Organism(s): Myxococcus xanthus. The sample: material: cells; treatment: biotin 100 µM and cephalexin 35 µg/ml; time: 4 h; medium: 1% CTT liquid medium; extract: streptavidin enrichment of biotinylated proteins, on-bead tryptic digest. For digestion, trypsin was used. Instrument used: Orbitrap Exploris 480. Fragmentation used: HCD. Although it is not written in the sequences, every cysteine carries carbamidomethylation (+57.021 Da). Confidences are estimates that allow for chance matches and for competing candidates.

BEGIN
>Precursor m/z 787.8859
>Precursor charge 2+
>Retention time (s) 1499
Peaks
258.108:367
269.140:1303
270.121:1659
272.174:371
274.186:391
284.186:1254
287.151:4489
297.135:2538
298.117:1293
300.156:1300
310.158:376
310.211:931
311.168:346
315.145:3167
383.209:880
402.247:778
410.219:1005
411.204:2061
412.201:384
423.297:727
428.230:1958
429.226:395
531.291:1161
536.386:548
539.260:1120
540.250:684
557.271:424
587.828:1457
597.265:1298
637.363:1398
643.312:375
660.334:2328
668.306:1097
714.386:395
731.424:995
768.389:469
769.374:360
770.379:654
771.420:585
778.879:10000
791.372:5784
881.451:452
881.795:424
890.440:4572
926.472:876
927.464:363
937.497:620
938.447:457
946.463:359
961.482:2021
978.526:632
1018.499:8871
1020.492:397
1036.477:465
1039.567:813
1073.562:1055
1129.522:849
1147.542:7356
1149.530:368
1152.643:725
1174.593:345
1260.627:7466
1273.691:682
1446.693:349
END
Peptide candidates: {"QWLEGAVMEEQVR": "99%"}
Modified residues: none | Molecular formula: C68H107N19O22S | Share of listed intensity explained: 75% | Bonds covered: 11 of 12 | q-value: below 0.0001 | From protein: Non-ribosomal peptide synthetase/polyketide synthase (MXAN_3779, Q1D5W2) | Taxon: Myxococcus xanthus | Neutral mass: 1573.757 Da
Annotated peaks: 258.11 EQ internal | 274.19 y2 | 287.15 a2 | 297.14 b2-18 | 298.12 b2-17 | 300.16 LEG internal | 315.15 b2 | 402.25 y3 | 410.22 b3-18 | 411.20 b3-17 | 428.23 b3 | 531.29 y4 | 539.26 b4-18 | 540.25 b4-17 | 557.27 b4 | 597.27 b5-17 | 660.33 y5 | 668.31 b6-17 | 778.88 precursor-18^2 | 791.37 y6 | 890.44 y7 | 961.48 y8 | 1018.50 y9 | 1129.52 y10-18 | 1147.54 y10 | 1260.63 y11 | 1446.69 y12